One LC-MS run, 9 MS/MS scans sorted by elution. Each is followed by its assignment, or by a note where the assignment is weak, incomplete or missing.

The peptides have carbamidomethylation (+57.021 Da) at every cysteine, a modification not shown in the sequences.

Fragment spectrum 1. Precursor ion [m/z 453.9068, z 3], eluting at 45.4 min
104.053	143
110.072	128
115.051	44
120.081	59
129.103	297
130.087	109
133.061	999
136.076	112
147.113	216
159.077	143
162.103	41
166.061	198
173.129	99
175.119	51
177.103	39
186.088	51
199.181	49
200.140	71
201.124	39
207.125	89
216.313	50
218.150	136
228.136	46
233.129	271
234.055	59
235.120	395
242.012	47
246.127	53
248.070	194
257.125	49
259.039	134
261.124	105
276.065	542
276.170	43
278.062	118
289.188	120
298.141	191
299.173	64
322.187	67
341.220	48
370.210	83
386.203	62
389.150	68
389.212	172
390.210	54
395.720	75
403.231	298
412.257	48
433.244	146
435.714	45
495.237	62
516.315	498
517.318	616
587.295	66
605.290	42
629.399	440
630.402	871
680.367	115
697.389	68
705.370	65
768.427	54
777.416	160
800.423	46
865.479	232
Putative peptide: PHPYPALT[Dehydrated]PEQK (45%); PHPYPALTPE[Dehydrated]QK (45%); something else (10%)
The site of the modification is ambiguous.
Annotated peaks for the first candidate: y1 +K 147.113 | y6 697.389 | y7 +A 768.427 | y8 +P 865.479 | y8++ 433.244 | b2 +PH 235.120 | b4 +PY 495.237 | y1-H2O 129.103 | y1-NH3 130.087 | y3-H2O 386.203 | y6-NH3 680.367 | a2 207.125 | imm H 110.072 | imm Y 136.076

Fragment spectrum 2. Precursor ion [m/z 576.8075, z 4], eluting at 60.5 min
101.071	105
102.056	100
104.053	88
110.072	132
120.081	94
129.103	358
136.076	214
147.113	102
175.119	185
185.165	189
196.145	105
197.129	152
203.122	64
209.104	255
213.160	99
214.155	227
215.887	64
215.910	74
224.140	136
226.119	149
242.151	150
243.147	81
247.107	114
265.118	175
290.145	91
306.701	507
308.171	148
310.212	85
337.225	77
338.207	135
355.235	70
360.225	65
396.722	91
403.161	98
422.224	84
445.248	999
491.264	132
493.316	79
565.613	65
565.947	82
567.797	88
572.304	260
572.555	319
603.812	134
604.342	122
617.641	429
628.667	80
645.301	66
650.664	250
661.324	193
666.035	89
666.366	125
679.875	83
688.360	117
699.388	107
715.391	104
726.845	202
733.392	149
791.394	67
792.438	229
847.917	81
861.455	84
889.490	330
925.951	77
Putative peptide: QLIVGVNKMDSTEPPYSQK[Methyl]R (80%); something else (20%)
Annotated peaks: y1 +R 175.119 | y6 792.438 | y6++ 396.722 | y7 +P 889.490 | y7++ 445.248 | y10++ +STE 603.812 | y11++ +D 661.324 | y12++ +M 726.845 | y14++ +NK 847.917 | y14+++ 565.613 | y16++ +GV 925.951 | y16+++ 617.641 | y17+++ +V 650.664 | y18+++ +I 688.360 | b2 +QL 242.151 | b3 +I 355.235 | b2-H2O 224.140 | b3-H2O 337.225 | b3-NH3 338.207 | b5-H2O 493.316 | a1 101.071 | a2 214.155 | p-H2O++++ 572.304 | p-NH3++++ 572.555 | int. IV-CO 185.165 | int. IV 213.160 | int. NK 243.147 | imm E 102.056 | imm M 104.053 | imm Y 136.076 | y14+++ isotope 565.947

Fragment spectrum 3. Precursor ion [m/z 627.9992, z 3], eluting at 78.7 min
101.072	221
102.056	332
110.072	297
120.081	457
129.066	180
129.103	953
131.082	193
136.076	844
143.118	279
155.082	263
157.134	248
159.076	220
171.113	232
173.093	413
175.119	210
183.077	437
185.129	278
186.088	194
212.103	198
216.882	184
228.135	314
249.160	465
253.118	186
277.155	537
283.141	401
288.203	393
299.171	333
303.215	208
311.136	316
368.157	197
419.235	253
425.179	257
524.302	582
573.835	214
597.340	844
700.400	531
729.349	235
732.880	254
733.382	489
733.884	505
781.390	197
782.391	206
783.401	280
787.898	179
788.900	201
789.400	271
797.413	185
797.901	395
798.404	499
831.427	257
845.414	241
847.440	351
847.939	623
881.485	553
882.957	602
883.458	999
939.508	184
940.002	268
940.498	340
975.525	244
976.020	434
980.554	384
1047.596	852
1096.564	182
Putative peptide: ASGTSFNAVPLHPN[Deamidated]TVLR (75%); something else (25%)
Annotated peaks: y1 +R 175.119 | y2 +L 288.203 | y6 700.400 | y7++ +H 419.235 | y9 +PL 1047.596 | y9++ 524.302 | y10++ +V 573.835 | b2 +AS 159.076 | b16++ 797.901 | a2 131.082 | imm H 110.072 | imm F 120.081 | b16++ isotope 798.404

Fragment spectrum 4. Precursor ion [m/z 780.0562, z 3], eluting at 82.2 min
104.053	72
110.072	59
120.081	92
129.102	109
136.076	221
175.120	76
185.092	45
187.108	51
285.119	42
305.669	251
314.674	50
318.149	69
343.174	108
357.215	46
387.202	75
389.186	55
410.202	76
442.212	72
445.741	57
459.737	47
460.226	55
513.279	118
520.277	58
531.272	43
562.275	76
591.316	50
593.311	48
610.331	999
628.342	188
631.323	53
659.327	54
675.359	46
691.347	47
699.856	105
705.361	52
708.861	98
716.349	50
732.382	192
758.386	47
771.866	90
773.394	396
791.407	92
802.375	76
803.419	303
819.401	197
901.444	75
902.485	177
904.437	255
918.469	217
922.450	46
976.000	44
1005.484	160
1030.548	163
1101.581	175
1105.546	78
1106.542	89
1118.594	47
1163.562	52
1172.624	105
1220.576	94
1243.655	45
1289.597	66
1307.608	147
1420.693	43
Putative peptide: KDLYANNVLSGGTTMYPGIAD[Dehydrated]R (85%); something else (15%)
Annotated peaks: y1 +R 175.120 | y3 +AD[Dehydrated] 343.174 | y5 +GI 513.279 | y6 +P 610.331 | y6++ 305.669 | y7 +Y 773.394 | y7++ 387.202 | y8 +M 904.437 | y9 +T 1005.484 | y10 +T 1106.542 | y11 +G 1163.562 | y12 +G 1220.576 | y13 +S 1307.608 | y14 +L 1420.693 | b3 +KDL 357.215 | b4 +Y 520.277 | b5 +A 591.316 | b6 +N 705.361 | b7 +N 819.401 | b7++ 410.202 | b8 +V 918.469 | b8++ 459.737 | b10 +LS 1118.594 | y6-NH3 593.311 | y13-H2O 1289.597 | b7-NH3 802.375 | b8-NH3 901.444 | b14-H2O++ 708.861 | a7 791.407 | imm M 104.053 | imm Y 136.076

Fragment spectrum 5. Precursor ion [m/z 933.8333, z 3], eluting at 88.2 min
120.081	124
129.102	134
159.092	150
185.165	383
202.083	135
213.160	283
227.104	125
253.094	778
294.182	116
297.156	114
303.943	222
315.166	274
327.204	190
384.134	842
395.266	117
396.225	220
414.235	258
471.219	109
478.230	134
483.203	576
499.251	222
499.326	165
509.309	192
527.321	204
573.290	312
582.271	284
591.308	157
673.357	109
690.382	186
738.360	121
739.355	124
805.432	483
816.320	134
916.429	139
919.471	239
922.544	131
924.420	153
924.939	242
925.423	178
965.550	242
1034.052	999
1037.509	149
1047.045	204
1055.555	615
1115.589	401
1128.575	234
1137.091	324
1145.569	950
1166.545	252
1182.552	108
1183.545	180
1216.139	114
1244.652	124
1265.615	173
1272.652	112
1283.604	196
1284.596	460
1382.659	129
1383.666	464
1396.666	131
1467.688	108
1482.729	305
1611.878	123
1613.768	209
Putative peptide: LVNSLYPEGSKPVK[Carbamyl]VPENPPSMVFK (35%); something else (65%)
Annotated peaks: y2 +FK 294.182 | y7 805.432 | y8 +N 919.471 | y10 +PE 1145.569 | y10++ 573.290 | y11 +V 1244.652 | y14 +PVK[Carbamyl] 1611.878 | y19++ 1055.555 | y20++ +Y 1137.091 | b2 +LV 213.160 | b3 +N 327.204 | b4 +S 414.235 | b5 +L 527.321 | b6 +Y 690.382 | y1-H2O 129.102 | y5-H2O++ 297.156 | y19-NH3++ 1047.045 | y20-NH3++ 1128.575 | b4-H2O 396.225 | b5-H2O 509.309 | b6-NH3 673.357 | a2 185.165 | a5 499.326 | int. NSL 315.166 | int. NSLY 478.230 | int. PEGSK 499.251 | imm F 120.081

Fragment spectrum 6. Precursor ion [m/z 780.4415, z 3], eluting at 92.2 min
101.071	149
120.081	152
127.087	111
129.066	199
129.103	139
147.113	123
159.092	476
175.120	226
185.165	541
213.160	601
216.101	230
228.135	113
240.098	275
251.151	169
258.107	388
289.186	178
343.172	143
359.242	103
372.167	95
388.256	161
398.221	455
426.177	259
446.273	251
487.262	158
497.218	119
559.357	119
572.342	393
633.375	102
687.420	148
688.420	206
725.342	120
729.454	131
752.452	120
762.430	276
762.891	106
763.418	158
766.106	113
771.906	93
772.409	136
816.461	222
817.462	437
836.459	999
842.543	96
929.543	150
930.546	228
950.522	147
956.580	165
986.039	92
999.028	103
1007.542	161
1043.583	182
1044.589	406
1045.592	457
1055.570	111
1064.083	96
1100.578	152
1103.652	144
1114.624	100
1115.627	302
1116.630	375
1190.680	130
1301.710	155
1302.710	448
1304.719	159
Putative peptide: LVINGK[Carbamyl]PITIFQERDPTNIK (40%); something else (60%)
Annotated peaks: y1 +K 147.113 | y5 572.342 | y9 1100.578 | y14++ 836.459 | y16++ +GK[Carbamyl] 950.522 | y17++ +N 1007.542 | y18++ +I 1064.083 | b2 +LV 213.160 | y1-H2O 129.103 | y17-NH3++ 999.028 | y18-NH3++ 1055.570 | a2 185.165 | int. NGK[Carbamyl] 343.172 | imm Q 101.071 | imm F 120.081

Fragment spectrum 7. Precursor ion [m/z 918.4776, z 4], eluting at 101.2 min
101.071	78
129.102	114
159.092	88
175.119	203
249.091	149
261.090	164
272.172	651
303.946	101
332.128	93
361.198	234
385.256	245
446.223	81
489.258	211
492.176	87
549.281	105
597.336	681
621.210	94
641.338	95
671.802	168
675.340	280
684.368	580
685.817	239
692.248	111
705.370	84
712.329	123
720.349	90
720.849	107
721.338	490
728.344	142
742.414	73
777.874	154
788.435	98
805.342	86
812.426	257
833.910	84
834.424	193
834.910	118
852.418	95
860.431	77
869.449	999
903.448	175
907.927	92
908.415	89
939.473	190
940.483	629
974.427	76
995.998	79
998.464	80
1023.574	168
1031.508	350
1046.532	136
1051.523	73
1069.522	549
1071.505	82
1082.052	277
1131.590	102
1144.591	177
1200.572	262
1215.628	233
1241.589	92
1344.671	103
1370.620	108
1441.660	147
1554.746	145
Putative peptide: QSKPVTTPEEIAQVATISAN[Deamidated]GDKDIGNIISDAMKK (60%); QSKPVTTPEEIAQVATISANGDKDIGN[Deamidated]IISDAMKK (15%); something else (25%)
The site of the modification is ambiguous.
Annotated peaks for the first candidate: y16++ 860.431 | y18++ +SA 939.473 | y19++ +I 995.998 | y20++ +T 1046.532 | y21++ +A 1082.052 | y22++ +V 1131.590 | b7 742.414 | b10++ +PEE 549.281 | b12++ +IA 641.338 | b13++ +Q 705.370 | y1-H2O 129.102 | a1 101.071

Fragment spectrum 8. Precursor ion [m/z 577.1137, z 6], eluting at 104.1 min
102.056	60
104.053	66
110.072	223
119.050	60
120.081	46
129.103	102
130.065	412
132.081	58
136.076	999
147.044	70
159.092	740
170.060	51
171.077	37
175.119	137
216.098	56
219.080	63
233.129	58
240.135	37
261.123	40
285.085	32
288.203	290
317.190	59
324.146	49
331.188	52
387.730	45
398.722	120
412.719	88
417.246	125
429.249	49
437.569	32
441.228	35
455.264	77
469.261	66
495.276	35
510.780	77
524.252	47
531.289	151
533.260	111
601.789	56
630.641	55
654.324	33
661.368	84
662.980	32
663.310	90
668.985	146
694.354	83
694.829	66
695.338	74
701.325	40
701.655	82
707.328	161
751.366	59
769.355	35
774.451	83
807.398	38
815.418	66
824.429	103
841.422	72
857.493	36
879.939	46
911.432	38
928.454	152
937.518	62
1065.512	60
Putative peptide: YPIE[Methyl]HGIITNWDDMEKIWHHSFYNELR (85%); something else (15%)
Annotated peaks: y1 +R 175.119 | y2 +L 288.203 | y3 +E 417.246 | y4 +N 531.289 | y5 +Y 694.354 | y6 +F 841.422 | y7 +S 928.454 | y8 +H 1065.512 | y8++ 533.260 | y9++ +H 601.789 | y10++ +W 694.829 | y11++ +I 751.366 | y12++ +K 815.418 | y13++ +E 879.939 | y14+++ +M 630.641 | y15+++ +D 668.985 | y16+++ +D 707.328 | y17+++ +W 769.355 | b2 +YP 261.123 | b5 +IE[Methyl]H 654.324 | b7 +GI 824.429 | b7++ 412.719 | b8 +I 937.518 | b8++ 469.261 | y7-NH3 911.432 | y8-H2O++ 524.252 | b9-H2O++ 510.780 | a2 233.129 | int. TN 216.098 | int. WH 324.146 | int. PIE[Methyl]HGI 661.368 | imm E 102.056 | imm M 104.053 | imm H 110.072 | imm F 120.081 | imm Y 136.076 | imm W 159.092

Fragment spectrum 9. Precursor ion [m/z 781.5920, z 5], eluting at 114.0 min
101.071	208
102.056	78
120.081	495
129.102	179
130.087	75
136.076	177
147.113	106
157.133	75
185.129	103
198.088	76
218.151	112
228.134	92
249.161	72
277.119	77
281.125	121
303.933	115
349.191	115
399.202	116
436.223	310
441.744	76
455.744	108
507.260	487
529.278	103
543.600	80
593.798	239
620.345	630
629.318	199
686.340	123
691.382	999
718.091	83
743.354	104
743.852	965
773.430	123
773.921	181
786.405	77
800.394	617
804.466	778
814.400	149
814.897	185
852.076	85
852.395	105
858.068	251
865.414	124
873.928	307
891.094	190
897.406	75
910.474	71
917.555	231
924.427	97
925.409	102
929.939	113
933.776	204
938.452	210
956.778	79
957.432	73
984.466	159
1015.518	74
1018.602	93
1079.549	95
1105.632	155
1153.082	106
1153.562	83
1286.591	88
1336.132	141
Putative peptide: YGVKPHDIFEANDLFENTN[Deamidated]HTQVQSTLLALASMAK (55%); YGVKPHDIFEANDLFEN[Deamidated]TNHTQVQSTLLALASMAK (30%); YGVKPHDIFEANDLFENTNHTQ[Deamidated]VQSTLLALASMAK (5%)
The site of the modification is ambiguous.
Annotated peaks for the first candidate: y1 +K 147.113 | y2 +A 218.151 | y3 +M 349.191 | y4 +S 436.223 | y5 +A 507.260 | y6 +L 620.345 | y7 +A 691.382 | y8 +L 804.466 | y9 +L 917.555 | y10 +T 1018.602 | y11 +S 1105.632 | y20++ 1079.549 | y21++ +F 1153.082 | b7++ 399.202 | b8 +I 910.474 | b8++ 455.744 | b9++ +F 529.278 | b10++ +E 593.798 | b11++ +A 629.318 | b12++ +N 686.340 | b13++ +D 743.852 | b14++ +L 800.394 | b15++ +F 873.928 | b16++ +E 938.452 | b22++ 1286.591 | b22+++ 858.068 | b23++ +V 1336.132 | b23+++ 891.094 | b24+++ +Q 933.776 | y1-H2O 129.102 | y1-NH3 130.087 | b15-NH3++ 865.414 | b16-NH3++ 929.939 | int. LA-CO 157.133 | int. LA 185.129 | int. QV 228.134 | int. FE 277.119 | imm Q 101.071 | imm E 102.056 | imm F 120.081 | imm Y 136.076

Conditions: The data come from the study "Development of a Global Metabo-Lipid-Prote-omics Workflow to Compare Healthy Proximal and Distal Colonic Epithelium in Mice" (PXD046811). In terms of species, the sample is from Mus musculus. Conditions of this sample: genotype: wild type; health: healthy. For digestion, trypsin was used. Which instrument and fragmentation? Q Exactive HF-X and HCD.